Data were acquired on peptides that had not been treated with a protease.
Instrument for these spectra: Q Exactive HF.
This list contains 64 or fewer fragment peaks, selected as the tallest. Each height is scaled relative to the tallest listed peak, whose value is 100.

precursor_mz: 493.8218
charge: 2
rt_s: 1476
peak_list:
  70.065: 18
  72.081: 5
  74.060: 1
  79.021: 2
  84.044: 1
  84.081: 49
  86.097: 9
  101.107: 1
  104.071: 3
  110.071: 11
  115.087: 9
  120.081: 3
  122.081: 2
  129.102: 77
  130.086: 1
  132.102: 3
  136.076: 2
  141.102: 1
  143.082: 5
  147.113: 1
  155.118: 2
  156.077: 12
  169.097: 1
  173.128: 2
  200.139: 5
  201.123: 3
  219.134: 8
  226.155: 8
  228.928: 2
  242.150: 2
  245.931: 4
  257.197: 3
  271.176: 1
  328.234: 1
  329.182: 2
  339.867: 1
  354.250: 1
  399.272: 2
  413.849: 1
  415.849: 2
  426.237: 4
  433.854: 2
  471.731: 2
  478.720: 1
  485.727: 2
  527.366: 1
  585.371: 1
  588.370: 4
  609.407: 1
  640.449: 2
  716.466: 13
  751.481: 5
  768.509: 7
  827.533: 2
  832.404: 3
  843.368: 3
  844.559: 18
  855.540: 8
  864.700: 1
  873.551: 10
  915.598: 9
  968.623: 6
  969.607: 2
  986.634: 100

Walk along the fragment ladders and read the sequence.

The 2+ precursor ion, m/z 493.8218, has neutral mass 985.629 Da.

Stepping through the y ions from the C-terminus, beginning from water plus a proton (19.018):
y1 132.102: +113.084 = L/I
y2 219.134: +87.032 = S
y? 588.370: +369.236 = a gap that this step does not resolve
y? 716.466: +128.096 = K
y? 844.559: +128.093 = K
y? 915.598: +71.039 = A
Spacing between the final y ion and MH+: 71.04 = A

Reading the b ions from the N-terminus, with a proton (1.007) as the start:
b2 143.082: +142.075 = possibly A + A
b3 271.176: +128.094 = K
b4 399.272: +128.096 = K
b5 527.366: +128.094 = K
b6 640.449: +113.083 = L/I
b7 768.509: +128.060 = Q
b8 855.540: +87.031 = S
From the last b ion to the whole peptide (MH+, less water): 113.09 = L/I

The spectrum matches AAKKKLQSL, whose calculated mass is 985.628 Da. Note that the steps do not separate L from I.

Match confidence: near certain
Fragment assignments: y1 = 132.10 | y2 = 219.13 | y5 = 588.37 | y6 = 716.47 | y7 = 844.56 | y8 = 915.60 | b2 = 143.08 | b3 = 271.18 | b4 = 399.27 | b4^2 = 200.14 | b5 = 527.37 | b6 = 640.45 | b7 = 768.51 | b8 = 855.54 | y2-18 = 201.12 | y3-18 = 329.18 | y7-17 = 827.53 | b7-17 = 751.48 | a2 = 115.09 | precursor = 986.63 | int(AKK) = 328.23 | immonium Q-17 = 84.04 | immonium K-17 = 84.08 | immonium L/I = 86.10 | immonium K = 101.11